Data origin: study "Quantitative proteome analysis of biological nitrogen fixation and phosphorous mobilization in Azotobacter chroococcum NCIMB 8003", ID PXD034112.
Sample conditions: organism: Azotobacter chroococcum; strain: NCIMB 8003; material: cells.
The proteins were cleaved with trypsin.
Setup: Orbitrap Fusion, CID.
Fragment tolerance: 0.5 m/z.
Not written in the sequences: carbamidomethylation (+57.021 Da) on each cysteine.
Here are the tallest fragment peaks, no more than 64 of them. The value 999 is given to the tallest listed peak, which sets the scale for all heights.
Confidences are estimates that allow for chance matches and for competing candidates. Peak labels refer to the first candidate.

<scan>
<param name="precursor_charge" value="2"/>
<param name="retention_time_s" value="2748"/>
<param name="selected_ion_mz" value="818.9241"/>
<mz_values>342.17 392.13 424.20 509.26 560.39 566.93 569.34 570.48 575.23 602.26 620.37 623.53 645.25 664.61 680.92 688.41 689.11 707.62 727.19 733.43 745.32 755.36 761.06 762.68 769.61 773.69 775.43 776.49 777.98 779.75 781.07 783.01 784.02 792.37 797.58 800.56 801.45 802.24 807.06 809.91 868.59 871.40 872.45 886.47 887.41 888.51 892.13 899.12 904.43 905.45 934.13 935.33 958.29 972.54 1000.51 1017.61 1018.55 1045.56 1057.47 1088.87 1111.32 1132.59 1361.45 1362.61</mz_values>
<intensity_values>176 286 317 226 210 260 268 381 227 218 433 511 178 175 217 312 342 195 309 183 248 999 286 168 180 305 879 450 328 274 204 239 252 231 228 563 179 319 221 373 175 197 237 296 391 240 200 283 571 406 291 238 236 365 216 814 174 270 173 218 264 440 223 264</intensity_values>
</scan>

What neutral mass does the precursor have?
1635.834 Da. Working: subtract the proton mass 1.00728 from the m/z, then multiply by 2.

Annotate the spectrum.
b3 at 392.13, y9++ at 509.26, y4 at 560.39, y10++ at 566.93, b5-H2O at 602.26, b5 at 620.37, y11++ at 623.53, y12++ at 680.92, y6 at 688.41, b6 at 733.43, y13++ at 762.68, y7 at 775.43, y7 iso1 at 776.49, precursor-H2O++ at 809.91, y8-H2O at 886.47, y8 at 904.43, y8 iso1 at 905.45, y9-NH3 at 1000.51, y9 at 1017.61, y9 iso1 at 1018.55, y10 at 1132.59, b12 at 1362.61

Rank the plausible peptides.
* LYDLDIESGAREQK | 0.99

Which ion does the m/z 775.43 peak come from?
That peak, m/z 775.43, is y7: the last 7 residues (SGAREQK), charge 1+.